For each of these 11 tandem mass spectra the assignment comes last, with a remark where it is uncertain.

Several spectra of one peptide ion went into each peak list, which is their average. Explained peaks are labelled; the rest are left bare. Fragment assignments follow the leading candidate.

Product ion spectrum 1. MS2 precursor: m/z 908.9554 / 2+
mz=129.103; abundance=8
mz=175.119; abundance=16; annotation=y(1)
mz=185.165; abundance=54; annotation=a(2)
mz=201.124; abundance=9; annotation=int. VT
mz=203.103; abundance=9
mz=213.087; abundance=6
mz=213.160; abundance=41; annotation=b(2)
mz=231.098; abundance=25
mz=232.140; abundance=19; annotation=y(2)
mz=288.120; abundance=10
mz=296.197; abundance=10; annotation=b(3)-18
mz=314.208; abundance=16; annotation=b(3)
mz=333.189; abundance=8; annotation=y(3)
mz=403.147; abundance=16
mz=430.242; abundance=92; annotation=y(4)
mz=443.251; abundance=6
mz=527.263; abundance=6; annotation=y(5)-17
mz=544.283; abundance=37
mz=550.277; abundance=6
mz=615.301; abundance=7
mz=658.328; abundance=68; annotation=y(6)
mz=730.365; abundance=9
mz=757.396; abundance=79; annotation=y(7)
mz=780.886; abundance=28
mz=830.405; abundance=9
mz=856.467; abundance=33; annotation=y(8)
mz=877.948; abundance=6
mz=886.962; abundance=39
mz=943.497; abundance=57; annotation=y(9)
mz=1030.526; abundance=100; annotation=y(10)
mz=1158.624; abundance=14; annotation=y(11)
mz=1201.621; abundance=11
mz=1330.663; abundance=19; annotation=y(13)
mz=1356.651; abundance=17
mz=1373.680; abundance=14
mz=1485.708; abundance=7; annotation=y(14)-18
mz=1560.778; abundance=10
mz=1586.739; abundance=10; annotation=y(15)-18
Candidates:
#1 IVTE(co2)GDKSSVVNNPTGR (firm, 99%)
Theoretical neutral mass: 1815.8963 Da | Matched intensity: 71% | Organism: Escherichia coli

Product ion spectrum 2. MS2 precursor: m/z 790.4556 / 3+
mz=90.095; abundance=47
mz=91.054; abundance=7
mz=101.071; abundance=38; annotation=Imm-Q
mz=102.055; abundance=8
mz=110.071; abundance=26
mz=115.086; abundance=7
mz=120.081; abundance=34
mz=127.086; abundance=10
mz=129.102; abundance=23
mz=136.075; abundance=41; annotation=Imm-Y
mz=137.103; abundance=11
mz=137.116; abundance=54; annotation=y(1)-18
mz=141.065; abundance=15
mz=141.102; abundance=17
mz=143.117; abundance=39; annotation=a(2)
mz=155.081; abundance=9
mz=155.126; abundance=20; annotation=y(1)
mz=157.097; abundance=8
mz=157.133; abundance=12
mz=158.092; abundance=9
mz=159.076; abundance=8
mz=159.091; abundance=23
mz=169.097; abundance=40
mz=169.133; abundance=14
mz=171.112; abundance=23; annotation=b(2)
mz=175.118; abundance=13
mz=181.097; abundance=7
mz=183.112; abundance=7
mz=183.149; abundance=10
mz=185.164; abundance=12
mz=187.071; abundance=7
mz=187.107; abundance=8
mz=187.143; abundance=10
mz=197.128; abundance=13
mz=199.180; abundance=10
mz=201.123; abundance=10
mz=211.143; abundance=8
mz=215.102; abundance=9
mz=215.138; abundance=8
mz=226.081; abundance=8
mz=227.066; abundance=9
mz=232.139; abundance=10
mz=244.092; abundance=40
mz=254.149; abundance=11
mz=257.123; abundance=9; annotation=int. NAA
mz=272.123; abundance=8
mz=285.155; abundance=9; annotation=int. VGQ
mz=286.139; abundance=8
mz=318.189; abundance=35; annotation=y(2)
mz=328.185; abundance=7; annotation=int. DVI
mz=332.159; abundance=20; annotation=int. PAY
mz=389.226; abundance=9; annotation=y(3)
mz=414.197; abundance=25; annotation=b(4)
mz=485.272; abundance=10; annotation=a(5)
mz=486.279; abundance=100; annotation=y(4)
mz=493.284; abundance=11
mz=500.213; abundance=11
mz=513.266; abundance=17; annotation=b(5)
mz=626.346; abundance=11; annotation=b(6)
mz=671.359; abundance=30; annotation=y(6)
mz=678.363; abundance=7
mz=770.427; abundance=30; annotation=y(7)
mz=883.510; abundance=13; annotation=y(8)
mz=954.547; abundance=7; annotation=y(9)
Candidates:
#1 AVQDVILK(+8)NGALNAAIVGQPAYK(+8) (firm, 99%)
Theoretical neutral mass: 2368.3449 Da | Matched intensity: 48% | Organism: Escherichia coli

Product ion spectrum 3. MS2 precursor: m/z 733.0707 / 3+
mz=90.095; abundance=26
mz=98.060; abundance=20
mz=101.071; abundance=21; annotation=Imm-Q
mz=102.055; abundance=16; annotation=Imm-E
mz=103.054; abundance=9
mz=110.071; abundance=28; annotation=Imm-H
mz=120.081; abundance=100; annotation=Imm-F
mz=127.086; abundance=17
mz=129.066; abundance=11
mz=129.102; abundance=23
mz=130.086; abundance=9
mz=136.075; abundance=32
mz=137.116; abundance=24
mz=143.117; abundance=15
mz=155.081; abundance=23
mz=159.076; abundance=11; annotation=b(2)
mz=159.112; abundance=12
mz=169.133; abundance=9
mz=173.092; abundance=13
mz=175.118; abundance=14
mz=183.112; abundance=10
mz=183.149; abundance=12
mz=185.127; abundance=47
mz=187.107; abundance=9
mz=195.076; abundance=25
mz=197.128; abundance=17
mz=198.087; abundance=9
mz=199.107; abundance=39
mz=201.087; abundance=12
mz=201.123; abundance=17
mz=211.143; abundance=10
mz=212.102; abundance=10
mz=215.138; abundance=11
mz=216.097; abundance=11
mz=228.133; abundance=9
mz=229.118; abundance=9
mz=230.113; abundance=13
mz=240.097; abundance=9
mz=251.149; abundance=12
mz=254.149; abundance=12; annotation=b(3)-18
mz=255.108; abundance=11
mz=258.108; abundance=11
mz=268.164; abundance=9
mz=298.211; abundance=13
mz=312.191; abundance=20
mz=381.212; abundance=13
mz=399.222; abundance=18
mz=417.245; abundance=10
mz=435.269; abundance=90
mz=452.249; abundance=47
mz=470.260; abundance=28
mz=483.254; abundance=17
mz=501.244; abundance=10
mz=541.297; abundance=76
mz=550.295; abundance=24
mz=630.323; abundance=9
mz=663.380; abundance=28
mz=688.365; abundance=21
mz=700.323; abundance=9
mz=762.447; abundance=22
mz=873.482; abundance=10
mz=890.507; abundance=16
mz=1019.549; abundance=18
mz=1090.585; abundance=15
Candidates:
#1 TGISAA(me3)FLGNTAEQVIDHLR(me3) (tentative, 60%)
#2 other (tentative, 40%)

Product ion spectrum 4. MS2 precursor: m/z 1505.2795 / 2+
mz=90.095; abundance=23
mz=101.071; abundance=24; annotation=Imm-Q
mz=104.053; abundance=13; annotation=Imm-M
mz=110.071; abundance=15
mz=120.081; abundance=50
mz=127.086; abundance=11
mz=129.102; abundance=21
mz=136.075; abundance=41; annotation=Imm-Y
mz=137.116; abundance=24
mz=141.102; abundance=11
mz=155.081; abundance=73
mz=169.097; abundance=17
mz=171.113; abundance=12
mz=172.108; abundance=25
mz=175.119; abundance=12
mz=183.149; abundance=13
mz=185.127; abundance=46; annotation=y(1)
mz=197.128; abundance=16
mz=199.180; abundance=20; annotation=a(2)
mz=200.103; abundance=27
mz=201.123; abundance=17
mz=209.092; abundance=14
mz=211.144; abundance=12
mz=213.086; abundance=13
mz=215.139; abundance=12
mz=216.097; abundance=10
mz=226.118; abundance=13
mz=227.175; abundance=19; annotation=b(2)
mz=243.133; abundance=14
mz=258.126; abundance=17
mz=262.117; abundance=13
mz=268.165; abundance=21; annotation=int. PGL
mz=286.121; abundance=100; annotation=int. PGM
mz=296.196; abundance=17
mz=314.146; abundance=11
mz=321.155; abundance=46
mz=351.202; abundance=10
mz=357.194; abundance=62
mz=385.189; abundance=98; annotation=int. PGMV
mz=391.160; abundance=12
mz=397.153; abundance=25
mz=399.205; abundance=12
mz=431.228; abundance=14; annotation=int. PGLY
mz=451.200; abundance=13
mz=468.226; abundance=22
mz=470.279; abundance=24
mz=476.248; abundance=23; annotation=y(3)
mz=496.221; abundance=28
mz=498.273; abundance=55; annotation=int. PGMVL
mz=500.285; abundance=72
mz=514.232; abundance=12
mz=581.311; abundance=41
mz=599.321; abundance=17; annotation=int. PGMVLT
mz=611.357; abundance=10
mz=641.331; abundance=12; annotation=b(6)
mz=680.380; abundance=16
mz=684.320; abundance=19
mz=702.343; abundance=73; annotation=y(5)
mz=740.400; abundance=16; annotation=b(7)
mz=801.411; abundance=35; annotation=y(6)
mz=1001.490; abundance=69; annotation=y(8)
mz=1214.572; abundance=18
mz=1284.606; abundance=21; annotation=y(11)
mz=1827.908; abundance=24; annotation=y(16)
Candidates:
#1 ILEPGMVLTVEPGLYIAPDAEVPEQYR(+10) (good, 90%)
Theoretical neutral mass: 3008.5444 Da | Matched intensity: 44% | Organism: Escherichia coli

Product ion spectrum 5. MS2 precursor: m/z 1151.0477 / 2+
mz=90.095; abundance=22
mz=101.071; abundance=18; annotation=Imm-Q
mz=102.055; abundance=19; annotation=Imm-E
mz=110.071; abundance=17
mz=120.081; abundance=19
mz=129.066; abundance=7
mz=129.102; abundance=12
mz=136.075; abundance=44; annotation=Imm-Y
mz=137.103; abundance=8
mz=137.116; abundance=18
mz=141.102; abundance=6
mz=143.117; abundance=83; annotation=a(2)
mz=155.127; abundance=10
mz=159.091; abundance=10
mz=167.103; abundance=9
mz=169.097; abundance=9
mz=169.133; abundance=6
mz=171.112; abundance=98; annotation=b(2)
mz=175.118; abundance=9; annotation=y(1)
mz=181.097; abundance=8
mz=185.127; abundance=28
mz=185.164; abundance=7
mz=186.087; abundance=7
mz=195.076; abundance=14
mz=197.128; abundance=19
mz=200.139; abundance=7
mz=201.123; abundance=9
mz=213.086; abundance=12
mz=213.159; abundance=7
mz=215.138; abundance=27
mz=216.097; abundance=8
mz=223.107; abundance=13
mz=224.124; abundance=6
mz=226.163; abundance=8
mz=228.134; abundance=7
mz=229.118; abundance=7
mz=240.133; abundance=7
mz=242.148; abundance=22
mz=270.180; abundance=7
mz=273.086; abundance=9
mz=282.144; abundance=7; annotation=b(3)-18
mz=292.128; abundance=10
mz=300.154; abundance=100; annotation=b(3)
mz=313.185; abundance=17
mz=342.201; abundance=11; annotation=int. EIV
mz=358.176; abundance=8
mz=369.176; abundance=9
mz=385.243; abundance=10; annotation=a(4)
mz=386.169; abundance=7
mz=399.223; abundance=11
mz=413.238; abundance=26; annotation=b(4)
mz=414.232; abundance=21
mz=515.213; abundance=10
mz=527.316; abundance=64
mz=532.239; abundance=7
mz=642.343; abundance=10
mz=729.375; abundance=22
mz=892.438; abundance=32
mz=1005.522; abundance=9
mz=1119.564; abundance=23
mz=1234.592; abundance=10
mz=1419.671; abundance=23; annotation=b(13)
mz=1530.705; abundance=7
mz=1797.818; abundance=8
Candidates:
#1 GIEIVSYQ(deam)GQDN(deam)IYSDLTAGR (speculative, 30%)
#2 GIEIVSYQ(deam)GQ(deam)DNIYSDLTAGR (speculative, 25%)
#3 GIEIVSYQGQ(deam)DN(deam)IYSDLTAGR (speculative, 25%)
#4 GIEIVSYQGQDN(deam)IYSDLTAGR(cit) (speculative, 5%)
#5 other (speculative, 15%)
Organism: Escherichia coli

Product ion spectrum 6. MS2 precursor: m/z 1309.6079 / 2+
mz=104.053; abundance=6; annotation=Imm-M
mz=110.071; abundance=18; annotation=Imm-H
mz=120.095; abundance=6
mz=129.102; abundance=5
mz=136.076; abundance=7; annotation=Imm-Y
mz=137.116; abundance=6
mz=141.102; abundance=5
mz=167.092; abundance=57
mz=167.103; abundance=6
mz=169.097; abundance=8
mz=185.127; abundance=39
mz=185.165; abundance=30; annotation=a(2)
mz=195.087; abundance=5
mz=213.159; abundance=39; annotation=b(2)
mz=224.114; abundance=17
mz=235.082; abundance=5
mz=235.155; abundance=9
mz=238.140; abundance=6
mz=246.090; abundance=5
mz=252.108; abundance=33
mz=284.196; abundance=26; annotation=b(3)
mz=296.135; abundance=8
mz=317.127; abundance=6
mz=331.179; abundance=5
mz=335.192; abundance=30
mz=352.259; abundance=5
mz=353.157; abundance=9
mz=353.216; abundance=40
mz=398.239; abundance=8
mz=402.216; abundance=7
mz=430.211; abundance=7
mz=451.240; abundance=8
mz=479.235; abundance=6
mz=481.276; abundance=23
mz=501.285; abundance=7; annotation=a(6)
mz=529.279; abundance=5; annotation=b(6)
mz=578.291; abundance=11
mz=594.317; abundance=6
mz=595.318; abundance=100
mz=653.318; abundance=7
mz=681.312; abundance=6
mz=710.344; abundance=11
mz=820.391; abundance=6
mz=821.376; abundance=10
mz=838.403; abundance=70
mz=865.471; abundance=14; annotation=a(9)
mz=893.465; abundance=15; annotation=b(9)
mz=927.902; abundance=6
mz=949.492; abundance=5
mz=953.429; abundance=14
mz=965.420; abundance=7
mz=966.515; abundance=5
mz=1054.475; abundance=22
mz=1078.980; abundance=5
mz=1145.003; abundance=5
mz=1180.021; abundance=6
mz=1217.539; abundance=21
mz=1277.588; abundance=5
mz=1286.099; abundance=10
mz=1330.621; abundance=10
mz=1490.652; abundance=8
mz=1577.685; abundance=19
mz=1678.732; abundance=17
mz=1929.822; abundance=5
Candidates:
#1 LVAMGGIGH(cam)TSC(cam)LYTDQDNQPAR(cam) (speculative, 35%)
#2 LVAM(cam)GGIGHTSC(cam)LYTDQDNQPAR(cam) (speculative, 25%)
#3 other (tentative, 40%)

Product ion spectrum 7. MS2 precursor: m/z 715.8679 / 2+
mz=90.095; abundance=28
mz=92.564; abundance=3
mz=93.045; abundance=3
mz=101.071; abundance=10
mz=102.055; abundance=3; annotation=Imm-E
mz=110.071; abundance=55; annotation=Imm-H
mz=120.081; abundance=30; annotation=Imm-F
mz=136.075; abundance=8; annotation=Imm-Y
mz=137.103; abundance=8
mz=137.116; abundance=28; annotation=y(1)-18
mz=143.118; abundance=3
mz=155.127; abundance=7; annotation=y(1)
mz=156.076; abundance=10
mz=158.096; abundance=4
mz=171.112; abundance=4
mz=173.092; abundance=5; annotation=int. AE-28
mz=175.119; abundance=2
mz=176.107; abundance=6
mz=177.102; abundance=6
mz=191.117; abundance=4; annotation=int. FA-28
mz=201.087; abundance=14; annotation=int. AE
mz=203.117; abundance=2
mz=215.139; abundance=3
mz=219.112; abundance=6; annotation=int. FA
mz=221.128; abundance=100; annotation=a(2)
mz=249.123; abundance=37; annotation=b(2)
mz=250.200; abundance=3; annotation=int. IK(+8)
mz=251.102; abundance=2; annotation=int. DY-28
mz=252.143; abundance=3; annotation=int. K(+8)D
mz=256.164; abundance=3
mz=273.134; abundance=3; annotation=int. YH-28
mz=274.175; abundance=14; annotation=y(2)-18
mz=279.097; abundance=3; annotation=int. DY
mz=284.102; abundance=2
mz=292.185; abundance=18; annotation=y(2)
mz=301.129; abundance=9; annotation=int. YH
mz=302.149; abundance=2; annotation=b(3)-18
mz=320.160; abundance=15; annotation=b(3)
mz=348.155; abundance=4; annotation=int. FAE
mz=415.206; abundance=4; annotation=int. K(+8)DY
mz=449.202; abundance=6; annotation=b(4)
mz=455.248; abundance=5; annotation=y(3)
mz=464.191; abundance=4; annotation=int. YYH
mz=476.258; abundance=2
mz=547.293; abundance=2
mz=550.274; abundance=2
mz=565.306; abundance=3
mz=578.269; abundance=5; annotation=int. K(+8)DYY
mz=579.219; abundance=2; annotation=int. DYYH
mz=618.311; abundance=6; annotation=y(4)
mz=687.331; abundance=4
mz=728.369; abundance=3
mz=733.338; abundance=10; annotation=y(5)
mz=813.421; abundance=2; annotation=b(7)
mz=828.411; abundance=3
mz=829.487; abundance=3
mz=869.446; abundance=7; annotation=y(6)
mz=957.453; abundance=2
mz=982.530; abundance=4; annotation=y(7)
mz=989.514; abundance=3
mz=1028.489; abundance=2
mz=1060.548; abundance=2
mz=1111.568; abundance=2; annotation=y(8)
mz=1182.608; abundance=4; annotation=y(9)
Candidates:
#1 TFAEIK(+8)DYYHK(+8) (firm, 99%)
Theoretical neutral mass: 1429.7213 Da | Matched intensity: 77% | Organism: Escherichia coli

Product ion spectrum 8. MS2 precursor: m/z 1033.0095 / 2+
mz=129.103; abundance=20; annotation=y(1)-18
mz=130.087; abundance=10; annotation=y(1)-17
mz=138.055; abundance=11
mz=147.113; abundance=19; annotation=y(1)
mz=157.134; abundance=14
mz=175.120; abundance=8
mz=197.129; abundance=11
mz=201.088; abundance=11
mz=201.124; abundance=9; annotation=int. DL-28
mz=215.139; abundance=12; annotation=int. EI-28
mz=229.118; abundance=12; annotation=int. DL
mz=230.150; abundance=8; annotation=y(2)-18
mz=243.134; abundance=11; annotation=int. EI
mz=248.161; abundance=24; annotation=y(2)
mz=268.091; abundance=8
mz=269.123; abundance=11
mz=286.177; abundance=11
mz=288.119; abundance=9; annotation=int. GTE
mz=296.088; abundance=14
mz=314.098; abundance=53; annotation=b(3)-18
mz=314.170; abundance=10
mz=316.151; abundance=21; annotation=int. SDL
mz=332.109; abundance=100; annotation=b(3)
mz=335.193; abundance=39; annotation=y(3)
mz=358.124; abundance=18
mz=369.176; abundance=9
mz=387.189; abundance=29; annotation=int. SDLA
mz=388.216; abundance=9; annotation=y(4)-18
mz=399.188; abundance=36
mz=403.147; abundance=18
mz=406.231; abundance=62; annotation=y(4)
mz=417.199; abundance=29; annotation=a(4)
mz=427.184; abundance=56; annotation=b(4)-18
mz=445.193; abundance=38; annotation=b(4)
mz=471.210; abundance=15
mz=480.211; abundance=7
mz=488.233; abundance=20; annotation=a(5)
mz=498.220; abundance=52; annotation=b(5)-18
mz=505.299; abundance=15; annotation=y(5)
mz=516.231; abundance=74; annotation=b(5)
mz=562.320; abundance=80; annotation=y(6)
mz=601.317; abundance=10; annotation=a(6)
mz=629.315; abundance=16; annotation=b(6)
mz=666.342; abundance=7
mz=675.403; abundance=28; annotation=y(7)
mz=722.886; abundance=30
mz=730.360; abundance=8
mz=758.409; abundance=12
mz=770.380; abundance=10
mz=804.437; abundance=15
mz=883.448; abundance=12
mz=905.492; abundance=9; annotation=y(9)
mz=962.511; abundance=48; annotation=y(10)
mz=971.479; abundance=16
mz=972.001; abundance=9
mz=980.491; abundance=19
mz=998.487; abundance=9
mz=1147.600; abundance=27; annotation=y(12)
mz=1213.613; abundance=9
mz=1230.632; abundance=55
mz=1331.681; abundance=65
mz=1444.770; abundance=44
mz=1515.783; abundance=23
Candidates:
#1 ESDLALMT(cam)NAGTEIGVASTK (firm, 99%)
Theoretical neutral mass: 2064.0045 Da | Matched intensity: 63% | Organism: Escherichia coli

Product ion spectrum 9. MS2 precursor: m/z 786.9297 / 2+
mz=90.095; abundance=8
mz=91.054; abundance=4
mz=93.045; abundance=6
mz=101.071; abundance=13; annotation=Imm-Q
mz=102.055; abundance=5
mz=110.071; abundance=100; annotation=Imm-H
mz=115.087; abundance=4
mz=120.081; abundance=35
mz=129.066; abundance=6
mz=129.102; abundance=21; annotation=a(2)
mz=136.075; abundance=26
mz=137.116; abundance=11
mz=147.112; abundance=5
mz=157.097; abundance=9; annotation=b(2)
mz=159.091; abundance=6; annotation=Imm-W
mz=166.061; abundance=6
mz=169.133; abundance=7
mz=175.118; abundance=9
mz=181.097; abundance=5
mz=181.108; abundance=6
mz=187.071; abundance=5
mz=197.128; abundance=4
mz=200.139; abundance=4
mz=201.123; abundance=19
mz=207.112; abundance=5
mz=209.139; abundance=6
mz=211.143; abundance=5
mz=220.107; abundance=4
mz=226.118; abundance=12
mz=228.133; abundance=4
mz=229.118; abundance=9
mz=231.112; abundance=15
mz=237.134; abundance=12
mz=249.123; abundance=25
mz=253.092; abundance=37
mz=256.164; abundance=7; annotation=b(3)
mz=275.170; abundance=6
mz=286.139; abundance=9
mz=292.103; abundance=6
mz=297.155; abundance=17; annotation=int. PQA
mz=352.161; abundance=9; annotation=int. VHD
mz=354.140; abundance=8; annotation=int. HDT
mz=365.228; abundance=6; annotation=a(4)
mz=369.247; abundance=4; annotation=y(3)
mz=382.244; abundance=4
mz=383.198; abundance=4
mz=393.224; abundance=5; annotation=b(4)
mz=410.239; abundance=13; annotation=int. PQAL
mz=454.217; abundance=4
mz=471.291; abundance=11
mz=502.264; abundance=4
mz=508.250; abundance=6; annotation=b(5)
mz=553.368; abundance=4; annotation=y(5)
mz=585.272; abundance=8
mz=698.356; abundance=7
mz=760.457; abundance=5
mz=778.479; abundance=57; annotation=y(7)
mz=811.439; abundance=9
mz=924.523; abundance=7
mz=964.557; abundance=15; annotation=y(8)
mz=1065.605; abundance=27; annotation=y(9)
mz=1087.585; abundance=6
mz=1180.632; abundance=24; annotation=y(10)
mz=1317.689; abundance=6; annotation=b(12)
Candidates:
#1 GVVHDTWPQALIAR(+10) (firm, 99%)
Theoretical neutral mass: 1571.8448 Da | Matched intensity: 47% | Organism: Escherichia coli

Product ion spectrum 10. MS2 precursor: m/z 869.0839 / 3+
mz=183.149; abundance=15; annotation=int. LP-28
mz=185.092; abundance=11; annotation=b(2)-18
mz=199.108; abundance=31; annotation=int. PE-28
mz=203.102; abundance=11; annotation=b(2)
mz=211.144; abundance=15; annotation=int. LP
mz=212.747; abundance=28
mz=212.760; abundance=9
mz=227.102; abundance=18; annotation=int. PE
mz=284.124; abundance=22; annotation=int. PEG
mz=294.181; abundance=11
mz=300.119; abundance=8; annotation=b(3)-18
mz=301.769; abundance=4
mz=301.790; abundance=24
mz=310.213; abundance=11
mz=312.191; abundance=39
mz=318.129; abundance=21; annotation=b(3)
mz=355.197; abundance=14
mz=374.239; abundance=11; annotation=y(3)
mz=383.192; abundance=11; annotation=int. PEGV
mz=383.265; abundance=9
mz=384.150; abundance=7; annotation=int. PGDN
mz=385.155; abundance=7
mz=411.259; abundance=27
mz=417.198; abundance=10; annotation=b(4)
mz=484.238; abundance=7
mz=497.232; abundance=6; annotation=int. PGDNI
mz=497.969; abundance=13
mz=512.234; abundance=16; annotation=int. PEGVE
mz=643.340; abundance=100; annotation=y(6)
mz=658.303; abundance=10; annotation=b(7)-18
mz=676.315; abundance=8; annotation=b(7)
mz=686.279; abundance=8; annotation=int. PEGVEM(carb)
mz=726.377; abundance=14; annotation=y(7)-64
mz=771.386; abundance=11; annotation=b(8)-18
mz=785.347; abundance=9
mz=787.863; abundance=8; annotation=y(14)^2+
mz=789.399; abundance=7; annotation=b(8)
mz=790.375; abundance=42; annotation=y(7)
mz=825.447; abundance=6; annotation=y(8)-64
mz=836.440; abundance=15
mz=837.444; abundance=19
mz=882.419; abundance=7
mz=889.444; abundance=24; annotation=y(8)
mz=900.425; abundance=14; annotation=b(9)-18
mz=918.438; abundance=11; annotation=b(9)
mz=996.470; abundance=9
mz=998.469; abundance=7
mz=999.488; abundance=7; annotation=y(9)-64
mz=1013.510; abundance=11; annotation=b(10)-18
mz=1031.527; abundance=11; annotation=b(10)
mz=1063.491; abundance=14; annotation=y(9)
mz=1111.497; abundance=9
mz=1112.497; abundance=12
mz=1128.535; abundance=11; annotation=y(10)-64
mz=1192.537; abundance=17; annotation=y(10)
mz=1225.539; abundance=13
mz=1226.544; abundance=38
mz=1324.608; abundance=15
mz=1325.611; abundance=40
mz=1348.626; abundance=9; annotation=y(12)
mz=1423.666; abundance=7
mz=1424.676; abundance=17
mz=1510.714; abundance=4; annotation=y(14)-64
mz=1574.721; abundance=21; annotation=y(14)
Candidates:
#1 TTDVTGTIELPEGVEM(carb)VM(ox)PGDNIK (firm, 99%)
Theoretical neutral mass: 2604.2299 Da | Matched intensity: 58%

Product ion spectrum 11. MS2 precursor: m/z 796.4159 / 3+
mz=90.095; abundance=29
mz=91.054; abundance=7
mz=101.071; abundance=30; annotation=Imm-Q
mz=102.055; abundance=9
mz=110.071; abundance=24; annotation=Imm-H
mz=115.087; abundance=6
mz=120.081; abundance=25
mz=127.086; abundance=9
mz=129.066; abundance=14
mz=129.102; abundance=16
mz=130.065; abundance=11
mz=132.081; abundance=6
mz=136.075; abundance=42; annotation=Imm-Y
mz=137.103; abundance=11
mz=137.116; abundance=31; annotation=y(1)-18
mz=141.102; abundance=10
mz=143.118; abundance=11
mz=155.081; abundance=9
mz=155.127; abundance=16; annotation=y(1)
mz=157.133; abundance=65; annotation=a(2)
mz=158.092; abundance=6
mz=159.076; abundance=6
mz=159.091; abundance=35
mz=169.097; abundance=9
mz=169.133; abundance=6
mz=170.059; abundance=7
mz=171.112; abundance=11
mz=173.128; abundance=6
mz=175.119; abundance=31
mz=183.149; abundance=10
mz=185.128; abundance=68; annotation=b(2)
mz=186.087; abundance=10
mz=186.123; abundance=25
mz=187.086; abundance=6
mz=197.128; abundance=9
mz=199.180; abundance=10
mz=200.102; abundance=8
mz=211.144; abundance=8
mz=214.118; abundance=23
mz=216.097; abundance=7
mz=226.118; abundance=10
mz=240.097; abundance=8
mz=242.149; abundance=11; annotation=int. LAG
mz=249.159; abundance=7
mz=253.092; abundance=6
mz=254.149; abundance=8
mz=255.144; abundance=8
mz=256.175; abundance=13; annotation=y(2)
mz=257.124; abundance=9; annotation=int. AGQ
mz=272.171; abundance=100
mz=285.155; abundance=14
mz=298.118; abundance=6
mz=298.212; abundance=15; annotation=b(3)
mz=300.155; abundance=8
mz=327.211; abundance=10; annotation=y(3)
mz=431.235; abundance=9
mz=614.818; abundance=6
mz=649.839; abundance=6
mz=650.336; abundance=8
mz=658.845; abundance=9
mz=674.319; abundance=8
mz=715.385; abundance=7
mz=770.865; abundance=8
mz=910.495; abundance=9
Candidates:
#1 ALLAGQSGISLIDHFDTSAYATK(+8) (tentative, 60%)
#2 other (tentative, 40%)

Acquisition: The sample was prepared from Escherichia coli. The method of fragmentation was HCD.